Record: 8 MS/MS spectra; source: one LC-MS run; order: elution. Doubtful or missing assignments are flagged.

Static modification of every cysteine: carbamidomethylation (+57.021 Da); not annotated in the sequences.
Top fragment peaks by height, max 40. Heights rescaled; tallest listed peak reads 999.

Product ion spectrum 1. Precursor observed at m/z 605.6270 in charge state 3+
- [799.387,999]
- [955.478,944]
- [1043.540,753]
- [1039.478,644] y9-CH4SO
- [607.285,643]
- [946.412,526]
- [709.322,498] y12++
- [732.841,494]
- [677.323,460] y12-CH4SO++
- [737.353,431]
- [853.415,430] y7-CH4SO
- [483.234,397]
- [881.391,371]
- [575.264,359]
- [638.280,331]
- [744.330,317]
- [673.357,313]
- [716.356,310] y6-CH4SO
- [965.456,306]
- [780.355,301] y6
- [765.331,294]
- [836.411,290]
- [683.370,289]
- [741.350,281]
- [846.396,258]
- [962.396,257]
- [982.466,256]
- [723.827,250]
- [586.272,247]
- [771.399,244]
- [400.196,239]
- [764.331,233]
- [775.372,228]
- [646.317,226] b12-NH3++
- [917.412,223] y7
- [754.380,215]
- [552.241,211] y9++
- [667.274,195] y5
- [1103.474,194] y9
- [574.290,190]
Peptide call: AVVQSVQGEHLCNAM(ox)R [0.90]
Monoisotopic mass: 1813.8563 Da
Intensity explained: 25%
Organism: Toxoplasma gondii
Stretches of unproven order: A1-Q4, S5-Q7, G8-E9, C12-R16

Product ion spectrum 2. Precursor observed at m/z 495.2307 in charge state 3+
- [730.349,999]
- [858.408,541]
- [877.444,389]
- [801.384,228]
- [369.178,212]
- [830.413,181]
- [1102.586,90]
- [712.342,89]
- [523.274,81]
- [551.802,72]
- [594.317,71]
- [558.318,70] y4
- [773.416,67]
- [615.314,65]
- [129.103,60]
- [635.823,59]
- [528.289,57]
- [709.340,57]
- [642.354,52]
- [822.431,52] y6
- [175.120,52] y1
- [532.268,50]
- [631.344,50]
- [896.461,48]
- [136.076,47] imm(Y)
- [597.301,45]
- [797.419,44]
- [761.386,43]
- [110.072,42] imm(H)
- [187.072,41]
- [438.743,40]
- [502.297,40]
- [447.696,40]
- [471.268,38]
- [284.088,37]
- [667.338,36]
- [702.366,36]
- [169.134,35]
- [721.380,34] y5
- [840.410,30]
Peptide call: NAM(ox)TGGNTYHFVR [0.90]
Monoisotopic mass: 1482.6674 Da
Intensity explained: 7%
Organism: Toxoplasma gondii
Stretches of unproven order: N1-N7, H10-V12

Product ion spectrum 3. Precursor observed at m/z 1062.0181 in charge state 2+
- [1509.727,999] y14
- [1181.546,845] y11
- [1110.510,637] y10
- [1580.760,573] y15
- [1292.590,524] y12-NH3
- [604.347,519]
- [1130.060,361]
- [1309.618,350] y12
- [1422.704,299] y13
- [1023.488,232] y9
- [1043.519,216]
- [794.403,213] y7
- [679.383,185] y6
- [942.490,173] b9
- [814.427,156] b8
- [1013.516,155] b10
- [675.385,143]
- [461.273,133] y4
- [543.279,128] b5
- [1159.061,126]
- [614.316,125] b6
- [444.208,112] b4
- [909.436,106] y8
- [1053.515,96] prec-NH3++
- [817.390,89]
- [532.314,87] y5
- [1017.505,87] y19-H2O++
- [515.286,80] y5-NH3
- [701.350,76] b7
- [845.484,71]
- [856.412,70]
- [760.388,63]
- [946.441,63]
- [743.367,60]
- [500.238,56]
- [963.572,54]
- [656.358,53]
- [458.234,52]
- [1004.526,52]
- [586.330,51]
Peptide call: AKEDVASLQASNDDFASQVK [0.99]
Monoisotopic mass: 2122.0178 Da
Intensity explained: 75%
Organism: Toxoplasma gondii
Stretches of unproven order: A1-D4, S17-K20

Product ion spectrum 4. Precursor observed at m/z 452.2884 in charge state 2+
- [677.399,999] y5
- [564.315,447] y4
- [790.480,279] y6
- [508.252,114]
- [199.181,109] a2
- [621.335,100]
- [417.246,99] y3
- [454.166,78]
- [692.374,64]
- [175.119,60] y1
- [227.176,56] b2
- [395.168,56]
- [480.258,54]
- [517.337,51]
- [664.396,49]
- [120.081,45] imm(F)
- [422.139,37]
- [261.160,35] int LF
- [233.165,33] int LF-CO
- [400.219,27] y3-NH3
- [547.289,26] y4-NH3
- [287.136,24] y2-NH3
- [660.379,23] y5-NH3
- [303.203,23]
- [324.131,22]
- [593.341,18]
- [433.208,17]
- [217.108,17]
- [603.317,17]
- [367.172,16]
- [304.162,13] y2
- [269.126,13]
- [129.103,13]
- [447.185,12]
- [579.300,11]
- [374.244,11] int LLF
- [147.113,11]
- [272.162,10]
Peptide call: LLLFIER [0.99]
Monoisotopic mass: 902.5589 Da
Intensity explained: 74%
Organism: Toxoplasma gondii
Stretches of unproven order: none

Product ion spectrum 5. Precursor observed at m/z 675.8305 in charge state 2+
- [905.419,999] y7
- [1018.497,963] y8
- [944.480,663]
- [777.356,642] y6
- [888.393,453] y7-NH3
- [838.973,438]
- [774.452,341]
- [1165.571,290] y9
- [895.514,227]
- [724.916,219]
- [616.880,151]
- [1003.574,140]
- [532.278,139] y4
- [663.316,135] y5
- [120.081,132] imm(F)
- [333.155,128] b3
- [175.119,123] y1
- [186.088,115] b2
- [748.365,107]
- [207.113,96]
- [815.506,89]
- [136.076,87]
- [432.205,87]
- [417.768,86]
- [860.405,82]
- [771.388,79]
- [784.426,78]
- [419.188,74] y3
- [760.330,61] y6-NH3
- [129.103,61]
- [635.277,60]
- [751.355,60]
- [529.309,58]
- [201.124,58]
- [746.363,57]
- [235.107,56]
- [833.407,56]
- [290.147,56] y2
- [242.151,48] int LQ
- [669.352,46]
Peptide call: ANFLQNMIEDR [0.99]
Monoisotopic mass: 1349.6398 Da
Intensity explained: 56%
Organism: Homo sapiens
Stretches of unproven order: A1-N2

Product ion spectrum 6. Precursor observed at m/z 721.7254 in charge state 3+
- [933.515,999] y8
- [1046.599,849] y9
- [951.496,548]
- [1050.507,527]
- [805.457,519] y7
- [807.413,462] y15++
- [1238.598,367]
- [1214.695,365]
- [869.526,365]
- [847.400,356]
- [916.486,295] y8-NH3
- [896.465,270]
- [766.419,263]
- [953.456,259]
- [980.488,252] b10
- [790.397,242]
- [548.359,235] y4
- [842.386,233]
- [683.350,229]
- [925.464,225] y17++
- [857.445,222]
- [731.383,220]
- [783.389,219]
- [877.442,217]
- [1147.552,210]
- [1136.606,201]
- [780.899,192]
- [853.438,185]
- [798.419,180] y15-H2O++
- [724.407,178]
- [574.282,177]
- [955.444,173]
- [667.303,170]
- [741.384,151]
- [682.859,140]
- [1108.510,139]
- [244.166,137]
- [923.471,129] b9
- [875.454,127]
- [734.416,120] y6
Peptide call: SLLHVACAAGHLQAADFLLR [0.90]
Monoisotopic mass: 2162.1419 Da
Intensity explained: 38%
Organism: Toxoplasma gondii
Stretches of unproven order: S1-L3, H4-V5, A6-A9, A15-D16, F17-R20

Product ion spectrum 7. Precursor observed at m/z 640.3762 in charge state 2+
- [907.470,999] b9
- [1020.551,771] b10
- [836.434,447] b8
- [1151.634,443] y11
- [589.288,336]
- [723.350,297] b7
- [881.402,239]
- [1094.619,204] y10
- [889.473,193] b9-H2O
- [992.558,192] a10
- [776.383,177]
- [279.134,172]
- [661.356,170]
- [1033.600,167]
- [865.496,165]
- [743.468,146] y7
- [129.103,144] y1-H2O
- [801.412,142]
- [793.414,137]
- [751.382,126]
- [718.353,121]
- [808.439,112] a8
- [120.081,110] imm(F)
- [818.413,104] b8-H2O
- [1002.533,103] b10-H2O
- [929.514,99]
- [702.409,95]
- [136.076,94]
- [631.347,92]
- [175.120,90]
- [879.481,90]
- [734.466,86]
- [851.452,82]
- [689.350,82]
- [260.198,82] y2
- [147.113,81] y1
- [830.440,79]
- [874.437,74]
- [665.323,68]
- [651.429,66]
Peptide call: KGGFFGELALLK [0.99]
Monoisotopic mass: 1278.7336 Da
Intensity explained: 59%
Organism: Toxoplasma gondii
Stretches of unproven order: G3-F5, G6-E7

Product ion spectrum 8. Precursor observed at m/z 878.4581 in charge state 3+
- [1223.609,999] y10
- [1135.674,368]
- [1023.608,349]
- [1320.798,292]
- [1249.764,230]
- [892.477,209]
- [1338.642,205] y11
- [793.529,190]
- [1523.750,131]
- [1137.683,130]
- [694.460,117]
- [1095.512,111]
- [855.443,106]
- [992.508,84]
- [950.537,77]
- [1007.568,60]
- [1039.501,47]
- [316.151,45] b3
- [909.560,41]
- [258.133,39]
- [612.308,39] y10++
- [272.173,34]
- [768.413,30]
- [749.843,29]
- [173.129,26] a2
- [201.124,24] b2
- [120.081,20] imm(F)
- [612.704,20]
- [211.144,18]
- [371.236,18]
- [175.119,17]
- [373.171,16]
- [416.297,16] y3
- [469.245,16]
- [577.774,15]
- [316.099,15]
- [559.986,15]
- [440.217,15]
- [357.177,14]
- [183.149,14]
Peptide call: SLDAPLVSSLGAALDPSFSMEEIRK [0.60]

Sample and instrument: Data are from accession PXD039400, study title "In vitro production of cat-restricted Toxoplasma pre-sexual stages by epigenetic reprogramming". Organisms in this study: Homo sapiens and Toxoplasma gondii RH. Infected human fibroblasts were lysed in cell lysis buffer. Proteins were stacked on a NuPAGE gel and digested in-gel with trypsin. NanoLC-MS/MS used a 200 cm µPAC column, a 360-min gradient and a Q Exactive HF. Conditions of this sample: strain: RH AP2XII-1 mAID / AP2XI-2 mAID; material: infected human foreskin fibroblast cells; genotype: AP2XII-1 and AP2XI-2 conditional double knockdown (auxin-inducible degron); treatment: indole-3-acetic acid (AP2 depletion); time: 48 h; medium: DMEM with 10% fetal bovine serum. For digestion, trypsin was used. The measurements were made on Q Exactive HF.